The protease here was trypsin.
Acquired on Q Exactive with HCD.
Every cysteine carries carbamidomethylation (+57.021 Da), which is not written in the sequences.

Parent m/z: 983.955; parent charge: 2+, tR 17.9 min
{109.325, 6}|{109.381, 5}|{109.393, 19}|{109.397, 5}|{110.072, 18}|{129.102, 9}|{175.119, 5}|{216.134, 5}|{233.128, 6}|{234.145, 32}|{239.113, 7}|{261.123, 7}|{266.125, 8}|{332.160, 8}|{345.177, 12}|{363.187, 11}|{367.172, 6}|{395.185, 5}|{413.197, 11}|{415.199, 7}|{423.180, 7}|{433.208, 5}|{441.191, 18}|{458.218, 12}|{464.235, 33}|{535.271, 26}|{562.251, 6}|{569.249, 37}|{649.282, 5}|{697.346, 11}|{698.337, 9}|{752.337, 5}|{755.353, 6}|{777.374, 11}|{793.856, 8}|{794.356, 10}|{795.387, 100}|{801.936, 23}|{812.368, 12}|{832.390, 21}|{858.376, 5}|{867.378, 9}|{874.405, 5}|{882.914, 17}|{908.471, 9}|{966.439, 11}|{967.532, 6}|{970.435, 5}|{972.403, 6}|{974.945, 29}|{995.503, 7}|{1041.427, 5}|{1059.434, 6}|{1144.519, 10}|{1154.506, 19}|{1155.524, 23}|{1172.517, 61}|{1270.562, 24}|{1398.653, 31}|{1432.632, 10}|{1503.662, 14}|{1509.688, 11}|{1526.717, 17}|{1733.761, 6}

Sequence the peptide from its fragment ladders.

The precursor appears at m/z 983.955 with charge 2+; its neutral mass is 1965.895 Da.

Here is the y series, read from the C-terminus and starting from water plus a proton (19.018):
y2 234.145: +215.127 = tentatively K + S, order unknown
y3 363.187: +129.042 = E
y4 464.235: +101.048 = T
y5 535.271: +71.036 = A
y6 698.337: +163.066 = Y
y7 795.387: +97.050 = P
y8 908.471: +113.084 = L/I
y9 995.503: +87.032 = S
y10 1155.524: +160.021 = C(+57.02)
y11 1270.562: +115.038 = D
y12 1398.653: +128.091 = K
y13 1526.717: +128.064 = Q
Delta mass, final y ion to intact peptide (MH+): 440.19 = a gap, left open

b-ion ladder, read starting at the N-terminus, from a single proton (1.007):
b ion 441.191: +440.184 = a gap, left open
b ion 569.249: +128.058 = Q
b ion 697.346: +128.097 = K
b ion 812.368: +115.022 = D
b ion 972.403: +160.035 = C(+57.02)
b ion 1059.434: +87.031 = S
b ion 1172.517: +113.083 = L/I
b ion 1432.632: +260.115 = tentatively L/I + M(+15.99), or P + Y, order unknown
b ion 1503.662: +71.030 = A
b ion 1733.761: +230.099 = tentatively E + T, or M + V, order unknown
Last b -> MH+ - H2O (whole peptide): 215.13 = tentatively K + S, order unknown

Putting the steps together: <gap 440.184>QKDCSLPYATE<gap 215.127>. This is not a full sequence. Mass does not tell L from I, so L stands for either.

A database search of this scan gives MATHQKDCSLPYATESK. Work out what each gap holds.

MATH accounts for the 440.184 gap (calc. 440.184).
SK accounts for the 215.127 gap (calc. 215.127).
Calculated mass 1965.892 Da; observed 1965.895 Da.

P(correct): 0.99
Fragment ions: immonium H 110.072; y1-H2O 129.102; y2-H2O 216.134; internal-PY-CO 233.128; y2 234.145; internal-TH 239.113; internal-PY 261.123; internal-HQ 266.125; internal-PYA 332.160; y3-H2O 345.177; y3 363.187; internal-THQ 367.172; a4 413.197; b4-H2O 423.180; internal-PYAT 433.208; b4 441.191; y4 464.235; y5 535.271; internal-PYATE 562.251; b5 569.249; internal-PYATES 649.282; b6 697.346; y6 698.337; b13++ 752.337; y13-NH3++ 755.353; y7-H2O 777.374; b14-H2O++ 793.856; b7-H2O 794.356; y7 795.387; b7 812.368; y14++ 832.390; b15-H2O++ 858.376; b15++ 867.378; y15-NH3++ 874.405; y15++ 882.914; y8 908.471; b8 972.403; p-H2O++ 974.945; y9 995.503; b9-H2O 1041.427; b9 1059.434; a10 1144.519; b10-H2O 1154.506; y10 1155.524; b10 1172.517; y11 1270.562; y12 1398.653; b12 1432.632; b13 1503.662; y13-NH3 1509.688; y13 1526.717; b15 1733.761